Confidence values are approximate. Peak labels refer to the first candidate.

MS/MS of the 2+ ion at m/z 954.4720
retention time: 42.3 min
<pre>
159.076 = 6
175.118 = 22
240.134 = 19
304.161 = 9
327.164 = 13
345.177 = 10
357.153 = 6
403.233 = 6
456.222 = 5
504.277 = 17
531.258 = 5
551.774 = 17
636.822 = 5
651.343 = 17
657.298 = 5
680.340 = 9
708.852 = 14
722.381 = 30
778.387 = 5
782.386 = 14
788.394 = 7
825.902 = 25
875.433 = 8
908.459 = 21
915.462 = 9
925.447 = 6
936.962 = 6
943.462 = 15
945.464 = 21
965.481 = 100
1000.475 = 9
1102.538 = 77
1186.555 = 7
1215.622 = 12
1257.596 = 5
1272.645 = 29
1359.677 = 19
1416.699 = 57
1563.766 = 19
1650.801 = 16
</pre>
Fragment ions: y(1) +R 175.118, y(2) +E 304.161, y(3) +V 403.233, y(4) +T 504.277, y(5) +F 651.343, y(6) +A 722.381, y(7) +W 908.459, y(8) +G 965.481, y(9) +H 1102.538, y(9)^2 551.774, y(10) +L 1215.622, y(11) +G 1272.645, y(11)^2 636.822, y(12) +S 1359.677, y(12)^2 680.340, y(13) +G 1416.699, y(13)^2 708.852, y(14) +F 1563.766, y(14)^2 782.386, y(15) +S 1650.801, y(15)^2 825.902, y(16)^2 +V 875.433, b(2) +GT 159.076, b(4) +VS 345.177, b(10) 943.462, b(11) +G 1000.475, b(12) +W 1186.555, b(13) +A 1257.596, b(3)-H2O 240.134, b(4)-H2O 327.164, b(6)-H2O 531.258, b(9)-H2O 788.394, b(10)-H2O 925.447, a(10) 915.462, precursor-H2O^2 945.464
Interpretation: GTVSFGSGLHGWAFTVER
Estimated confidence: 0.99
Modified residues: none
Theoretical neutral mass: 1906.9326 Da
Share of listed intensity explained: 96%
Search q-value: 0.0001
Protein: Putative translation elongation factor 2 family protein (TGGT1_205470, A0A125YJ59)
Measured neutral mass: 1906.929 Da
Residues the ladder does not order: G1-T2

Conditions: The sample was taken from Toxoplasma gondii GT1. Tachyzoite lysates immunoprecipitated with anti-HA (Protein A beads); inputs urea/trypsin digested, IPs digested with iST kit (Trypsin/LysC); nanoLC C18 90 min gradient on Q Exactive HF, DDA top20 HCD. Experimental condition: material: tachyzoites. Digestion: trypsin.